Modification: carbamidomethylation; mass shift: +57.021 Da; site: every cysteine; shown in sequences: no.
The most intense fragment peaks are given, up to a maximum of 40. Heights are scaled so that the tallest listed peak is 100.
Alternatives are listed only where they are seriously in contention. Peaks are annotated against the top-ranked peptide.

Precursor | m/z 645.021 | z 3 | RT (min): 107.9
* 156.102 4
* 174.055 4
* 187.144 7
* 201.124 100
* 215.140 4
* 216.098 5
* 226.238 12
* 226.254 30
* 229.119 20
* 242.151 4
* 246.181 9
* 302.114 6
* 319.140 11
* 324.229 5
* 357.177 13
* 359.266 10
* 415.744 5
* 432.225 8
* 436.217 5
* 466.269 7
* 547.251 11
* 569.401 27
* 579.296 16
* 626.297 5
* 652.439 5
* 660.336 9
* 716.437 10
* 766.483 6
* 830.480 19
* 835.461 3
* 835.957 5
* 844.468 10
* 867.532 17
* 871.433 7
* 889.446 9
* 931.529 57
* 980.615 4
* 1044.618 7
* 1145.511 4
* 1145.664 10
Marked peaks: a2 at 201.124, y8 at 931.529, y5 at 569.401, b2 at 229.119, y7 at 830.480, y8-CH4SO at 867.532, b3 at 357.177, internal QW[Trp->Kynurenin] at 319.140, b4 at 547.251, y10 at 1145.664, y6 at 716.437, y14-NH3++ at 844.468, y3 at 359.266, y2 at 246.181, b5 at 660.336, b7 at 889.446, internal IQW[Trp->Kynurenin] at 432.225, y9 at 1044.618, y8++ at 466.269, b7-H2O at 871.433, internal TI-CO at 187.144, y7-CH4SO at 766.483, internal PIL at 324.229, y7++ at 415.744, internal TN at 216.098, y6-CH4SO at 652.439, y9-CH4SO at 980.615, internal IQ at 242.151, internal TI at 215.140
Shortlist:
* DIQW[Trp->Kynurenin]LQTITNM[Oxidation]PILVK, 90%
PTMs: oxidation to kynurenine on W4 and oxidation on M11
Elemental formula: C87H145N21O26S
Calculated mass: 1932.0390 Da
Share of listed intensity explained: 82%
Cleavages seen: 12 of 15
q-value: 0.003
Order taken from the database: D1-I2, P12-I13, V15-K16

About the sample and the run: The sample was sourced from Arabidopsis thaliana. Conditions of this sample: strain: Col-0; genotype: wild type; material: shoot; treatment: abscisic acid (ABA); dose: 50 µM; time: 90 min; extract: phosphopeptide enrichment (HAMMOC). Peptides were generated by digestion with trypsin. The instrument was Q Exactive, and the fragmentation method was HCD.